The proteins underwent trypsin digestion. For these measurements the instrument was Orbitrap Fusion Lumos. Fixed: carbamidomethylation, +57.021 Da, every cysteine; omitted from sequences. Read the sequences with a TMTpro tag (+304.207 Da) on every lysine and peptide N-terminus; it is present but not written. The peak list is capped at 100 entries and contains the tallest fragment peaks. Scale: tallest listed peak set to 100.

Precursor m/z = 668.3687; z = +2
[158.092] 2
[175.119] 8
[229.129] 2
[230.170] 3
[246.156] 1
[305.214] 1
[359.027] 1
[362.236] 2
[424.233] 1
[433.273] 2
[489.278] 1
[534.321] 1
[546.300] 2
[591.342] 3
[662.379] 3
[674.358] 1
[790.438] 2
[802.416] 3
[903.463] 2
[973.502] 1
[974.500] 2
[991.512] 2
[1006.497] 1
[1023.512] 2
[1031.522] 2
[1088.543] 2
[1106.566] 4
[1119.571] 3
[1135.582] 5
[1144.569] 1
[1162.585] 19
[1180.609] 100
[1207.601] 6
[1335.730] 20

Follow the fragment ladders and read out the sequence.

Taking the precursor at m/z 668.3687 with its charge of 2+, we get a neutral mass of 1334.723 Da.

Start at 19.018 (water plus a proton) and follow the y series from the C-terminus:
y1 175.119: +156.101 = R
y2 246.156: +71.037 = A
y 489.278: +243.122 = possibly R + S
y 546.300: +57.022 = G
y 674.358: +128.058 = Q
y 802.416: +128.058 = possibly Q, or A + G
y 903.463: +101.047 = T
y 974.500: +71.037 = A
MH+ - last y ion: 361.23 = G with the terminal +304.21

b series (read from the N-terminus; start 1.007, a proton):
b1 362.236: +361.229 = G with the terminal +304.21
b2 433.273: +71.037 = A
b3 534.321: +101.048 = T
b4 591.342: +57.021 = G
b5 662.379: +71.037 = A
b6 790.438: +128.059 = Q
b 991.512: +201.074 = possibly N + S
End of the b ladder to MH+ - H2O: 326.21 = a stretch that the mass alone does not identify

From b 991.512, y 489.278 and the neutral mass: 144.05 = possibly G + S
From b 991.512, y 246.156 and the neutral mass: 99.07 = V

Combined: GATGAQG<gap 144.05>VAR. These steps give only the mass of each gap.

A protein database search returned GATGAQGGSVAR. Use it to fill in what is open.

144.05 Da is GS, whose residues add up to 144.053.
The peptide's calculated mass is 1334.723 Da.

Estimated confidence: firm
Labelled peaks:
158.092 y1-NH3+
175.119 y1+
229.129 y2-NH3+
246.156 y2+
305.214 intact tag
362.236 b1+
433.273 b2+
489.278 y5+
534.321 b3+
546.300 y6+
591.342 b4+
662.379 b5+
674.358 y7+
790.438 b6+
802.416 y9+
903.463 y10+
973.502 b9-H2O+
974.500 y11+
991.512 b9+
1335.730 precursor+